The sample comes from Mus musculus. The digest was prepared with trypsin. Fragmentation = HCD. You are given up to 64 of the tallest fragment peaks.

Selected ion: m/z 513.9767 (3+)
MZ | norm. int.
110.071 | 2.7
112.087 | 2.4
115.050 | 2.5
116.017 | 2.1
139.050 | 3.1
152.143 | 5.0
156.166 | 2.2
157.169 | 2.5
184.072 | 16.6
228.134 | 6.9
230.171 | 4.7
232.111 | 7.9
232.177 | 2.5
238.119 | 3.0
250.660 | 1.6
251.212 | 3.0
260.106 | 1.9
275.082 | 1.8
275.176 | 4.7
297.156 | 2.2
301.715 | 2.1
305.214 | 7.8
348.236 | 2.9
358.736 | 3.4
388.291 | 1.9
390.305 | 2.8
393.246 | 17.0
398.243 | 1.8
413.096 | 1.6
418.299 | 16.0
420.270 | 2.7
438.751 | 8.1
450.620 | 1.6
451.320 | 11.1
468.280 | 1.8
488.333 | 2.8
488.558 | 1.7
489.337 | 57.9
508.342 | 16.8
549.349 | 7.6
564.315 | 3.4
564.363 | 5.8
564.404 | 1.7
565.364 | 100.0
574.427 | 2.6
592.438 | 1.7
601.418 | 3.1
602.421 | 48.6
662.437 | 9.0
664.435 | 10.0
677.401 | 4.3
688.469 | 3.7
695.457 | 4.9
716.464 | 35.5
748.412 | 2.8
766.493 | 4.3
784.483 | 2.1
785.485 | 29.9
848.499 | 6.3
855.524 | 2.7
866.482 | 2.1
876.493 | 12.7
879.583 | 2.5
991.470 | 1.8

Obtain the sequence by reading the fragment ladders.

For precursor m/z 513.9767 and charge 3+: neutral mass 1538.908 Da.

y ions read from the C-terminal end; the starting point is water plus a proton (19.018):
y1 451.320: +432.302 = K(+304.21)
y2 508.342: +57.022 = G
y3 565.364: +57.022 = G
y4 664.435: +99.071 = V
Last y ion to whole peptide (MH+): 875.48 = a gap, left open

In the b series, reading runs from the N-terminus and begins at a proton (1.007):
b1 418.299: +417.292 = L/I with the terminal +304.21
b2 489.337: +71.038 = A
b3 602.421: +113.084 = L/I
b4 716.464: +114.043 = N
b5 876.493: +160.029 = C(+57.02)

The sequence assigned to this spectrum is (+304.21)-LALNC(+57.02)VGGK(+304.21), and its computed mass is 1538.910 Da. The masses do not tell L from I, so that choice is not read from the ladders.

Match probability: 99%
Annotated peaks:
565.364	y3
489.337	b2
602.421	b3
716.464	b4
508.342	y2
418.299	b1
876.493	b5
451.320	y1
664.435	y4
232.111	internal C(+57.02)V-CO
305.214	intact tag
228.134	internal LN
848.499	a5
688.469	a4
390.305	a1
574.427	a3
115.050	internal GG
260.106	internal C(+57.02)V
275.082	internal NC(+57.02)